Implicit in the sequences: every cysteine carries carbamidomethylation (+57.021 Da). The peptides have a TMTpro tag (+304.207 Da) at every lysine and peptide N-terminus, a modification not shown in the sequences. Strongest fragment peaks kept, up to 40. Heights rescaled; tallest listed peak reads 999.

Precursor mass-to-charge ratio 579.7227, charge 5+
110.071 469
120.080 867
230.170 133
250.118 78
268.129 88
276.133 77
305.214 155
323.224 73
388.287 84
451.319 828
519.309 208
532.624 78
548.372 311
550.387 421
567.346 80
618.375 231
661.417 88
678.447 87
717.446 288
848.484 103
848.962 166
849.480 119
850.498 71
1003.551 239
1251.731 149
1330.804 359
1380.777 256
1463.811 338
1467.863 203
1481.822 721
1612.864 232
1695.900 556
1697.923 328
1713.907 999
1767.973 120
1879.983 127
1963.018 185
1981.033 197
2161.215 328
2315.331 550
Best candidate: YVHKDETMTPSTAFQVK (0.99)
Modifications: only the fixed ones; Monoisotopic mass: 2893.5830 Da; Intensity explained: 60%; Bond coverage: 9 of 16; Source protein: Contactin-1 (Cntn1, Q63198); Protein's organism: Rattus norvegicus; Observed mass: 2893.577 Da
Annotation:
1713.907 → b9
120.080 → imm F
451.319 → y1
1481.822 → b7
1695.900 → b9-H2O
110.071 → imm H
550.387 → y2
1463.811 → b7-H2O
1380.777 → b6
1612.864 → b8
1981.033 → b12-H2O
305.214 → whole tag
1251.731 → b5
1879.983 → b11-H2O
661.417 → y3-NH3
678.447 → y3
567.346 → b2
276.133 → internal FQ

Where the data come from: Organism: Rattus norvegicus. Antibody-directed photo-proximity biotinylation in live neurons, streptavidin enrichment, digestion, TMT labelling and fractionation; nanoLC C18 120 min gradient on Orbitrap Exploris 480 with FAIMS (-50/-57/-64 V), positive DDA, HCD. The sample: material: primary neurons. Proteins were digested with trypsin. Instrument of acquisition: Orbitrap Exploris 480. Fragments with a clear isotope pattern were recalculated as singly charged ions.